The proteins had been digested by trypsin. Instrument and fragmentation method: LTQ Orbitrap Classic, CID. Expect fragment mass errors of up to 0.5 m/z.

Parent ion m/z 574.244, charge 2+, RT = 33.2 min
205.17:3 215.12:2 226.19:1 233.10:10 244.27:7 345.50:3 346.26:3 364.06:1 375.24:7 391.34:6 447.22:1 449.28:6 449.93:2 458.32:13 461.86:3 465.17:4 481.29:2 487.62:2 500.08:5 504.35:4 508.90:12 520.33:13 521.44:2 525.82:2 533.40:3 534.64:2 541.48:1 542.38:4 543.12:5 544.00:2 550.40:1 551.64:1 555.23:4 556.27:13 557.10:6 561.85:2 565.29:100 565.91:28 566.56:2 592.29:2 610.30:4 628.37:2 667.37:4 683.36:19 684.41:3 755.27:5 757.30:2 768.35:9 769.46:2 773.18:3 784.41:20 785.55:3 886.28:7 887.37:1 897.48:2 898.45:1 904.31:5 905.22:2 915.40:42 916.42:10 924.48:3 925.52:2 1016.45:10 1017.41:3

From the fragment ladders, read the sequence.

A neutral mass of 1146.473 Da follows from the precursor at m/z 574.244 with charge 2+.

In the y series, reading runs from the C-terminus and begins at water plus a proton (19.018):
y2 244.27: +225.25 = possibly K/Q + P
y3 391.34: +147.07 = tentatively F, or M(+15.99)
y4 520.33: +128.99 = E
y5 683.36: +163.03 = Y
y6 784.41: +101.05 = T
y7 915.40: +130.99 = M
y8 1016.45: +101.05 = T
Taking the last y ion from MH+ leaves 131.03 = M

b-ion ladder, read starting at the N-terminus, from a single proton (1.007):
b2 233.10: +232.09 = possibly C + E, or M + T
b4 465.17: +232.07 = possibly C + E, or M + T
b5 628.37: +163.20 = Y
b6 757.30: +128.93 = E
b7 904.31: +147.01 = tentatively F, or M(+15.99)
From: last b ion; to: whole peptide (MH+ - H2O); difference: 225.16 = possibly K/Q + P

The steps fix MTMTYE[147.01 Da][225.25 Da], where a mass stands for residues that they leave open.

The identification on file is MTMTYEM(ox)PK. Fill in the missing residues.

Gap 147.01 -> M(ox) (147.035)
Gap 225.25 -> PK (225.148)
Its calculated mass is 1146.476 Da, and the precursor gives 1146.473.

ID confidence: 0.99
Explained peaks:
| m/z | ion |
|---|---|
| 565.29 | prec-H2O++ |
| 915.40 | y7 |
| 784.41 | y6 |
| 683.36 | y5 |
| 458.32 | y7++ |
| 520.33 | y4 |
| 508.90 | y8++ |
| 233.10 | b2 |
| 1016.45 | y8 |
| 916.42 | y7 isotope |
| 886.28 | b7-H2O |
| 244.27 | y2 |
| 391.34 | y3 |
| 904.31 | b7 |
| 610.30 | b5-H2O |
| 465.17 | b4 |
| 1017.41 | y8 isotope |
| 205.17 | a2 |
| 785.55 | y6 isotope |
| 684.41 | y5 isotope |
| 215.12 | b2-H2O |
| 628.37 | b5 |
| 757.30 | b6 |
| 521.44 | y4 isotope |
| 905.22 | b7 isotope |
| 887.37 | b7-H2O isotope |
| 447.22 | b4-H2O |